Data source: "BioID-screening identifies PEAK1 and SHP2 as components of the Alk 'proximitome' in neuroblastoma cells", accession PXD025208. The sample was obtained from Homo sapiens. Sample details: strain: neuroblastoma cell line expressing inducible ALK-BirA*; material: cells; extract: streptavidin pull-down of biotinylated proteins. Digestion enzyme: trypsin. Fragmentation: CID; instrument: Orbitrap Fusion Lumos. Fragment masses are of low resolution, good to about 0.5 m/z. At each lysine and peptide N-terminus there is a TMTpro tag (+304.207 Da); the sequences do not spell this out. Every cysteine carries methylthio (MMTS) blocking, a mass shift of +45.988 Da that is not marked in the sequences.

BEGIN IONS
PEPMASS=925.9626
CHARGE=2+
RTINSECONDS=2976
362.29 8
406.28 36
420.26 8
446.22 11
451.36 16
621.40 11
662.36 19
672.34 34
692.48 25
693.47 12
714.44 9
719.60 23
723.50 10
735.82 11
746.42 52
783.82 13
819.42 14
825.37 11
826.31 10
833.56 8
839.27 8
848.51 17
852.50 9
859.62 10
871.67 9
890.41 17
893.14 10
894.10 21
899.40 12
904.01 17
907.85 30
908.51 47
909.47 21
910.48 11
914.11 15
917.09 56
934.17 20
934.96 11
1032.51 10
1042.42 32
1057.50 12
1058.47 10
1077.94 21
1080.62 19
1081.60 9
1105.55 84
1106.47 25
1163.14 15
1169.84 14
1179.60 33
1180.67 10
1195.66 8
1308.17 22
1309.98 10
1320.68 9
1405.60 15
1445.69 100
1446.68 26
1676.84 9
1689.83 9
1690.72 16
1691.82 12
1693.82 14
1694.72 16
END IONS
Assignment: TPQDSQAFPEAAER [secure]
Modifications: only the fixed ones
Chemical formula: C73[13C]7H124N20[15N]2O28
Precursor mass error: -1.3 ppm
Intensity explained: 44%
Bonds covered: 8 of 13
Protein match: TBC1 domain family member 8 (TBC1D8, O95759)
Position in protein: 1066-1079
Neutral mass: 1849.911 Da
Stretches of unproven order: P2-D4, P9-E10, A11-E13
Assignments: b1 at 406.28 | y4 at 446.22 | y6 at 672.34 | y13++ at 723.50 | b4 at 746.42 | y7 at 819.42 | b5 at 833.56 | y8 at 890.41 | prec-H2O++ at 917.09 | b7 at 1032.51 | y10 at 1105.55 | y10 isotope at 1106.47 | b8 at 1179.60 | b8 isotope at 1180.67 | b10 at 1405.60 | y13 at 1445.69 | y13 isotope at 1446.68 | b13 at 1676.84